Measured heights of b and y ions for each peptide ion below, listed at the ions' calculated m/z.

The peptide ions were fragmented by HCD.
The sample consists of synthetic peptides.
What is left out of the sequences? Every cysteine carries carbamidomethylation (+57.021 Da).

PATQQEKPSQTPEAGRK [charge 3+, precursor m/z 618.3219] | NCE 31
[147.113:22] (y1)
[169.097:412] (b2)
[270.145:170] (b3)
[329.188:368] (y6++)
[360.235:30] (y3)
[379.711:59] (y7++)
[392.203:11] (b7++)
[398.203:113] (b4)
[431.272:134] (y4)
[440.730:29] (b8++)
[443.741:8] (y8++)
[484.246:26] (b9++)
[526.262:121] (b5)
[535.783:273] (y10++)
[548.275:44] (b10++)
[560.315:77] (y5)
[598.799:142] (b11++)
[599.831:131] (y11++)
[647.325:15] (b12++)
[655.305:193] (b6)
[657.368:1000] (y6)
[664.352:105] (y12++)
[711.847:22] (b13++)
[728.381:160] (y13++)
[747.365:11] (b14++)
[758.416:205] (y7)
[775.876:17] (b15++)
[783.400:151] (b7)
[792.410:128] (y14++)
[842.934:484] (y15++)
[878.453:274] (y16++)
[886.474:37] (y8)
[967.484:18] (b9)
[973.506:50] (y9)
[1070.559:194] (y10)
[1095.543:23] (b10)
[1196.591:33] (b11)
[1198.654:23] (y11)
[1327.696:10] (y12)

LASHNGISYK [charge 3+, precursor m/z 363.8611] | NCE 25
[147.113:332] (y1)
[185.128:71] (b2)
[310.176:83] (y2)
[397.208:160] (y3)
[409.711:442] (y7++)
[453.227:542] (y8++)
[488.746:1000] (y9++)
[567.314:114] (y5)
[580.284:69] (b6)
[681.357:227] (y6)

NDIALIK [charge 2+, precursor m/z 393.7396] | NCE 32
[147.113:535] (y1)
[230.077:274] (b2)
[260.197:649] (y2)
[279.205:9] (y5++)
[343.161:88] (b3)
[373.281:302] (y3)
[414.198:31] (b4)
[444.318:1000] (y4)
[527.282:4] (b5)
[557.402:210] (y5)
[672.429:114] (y6)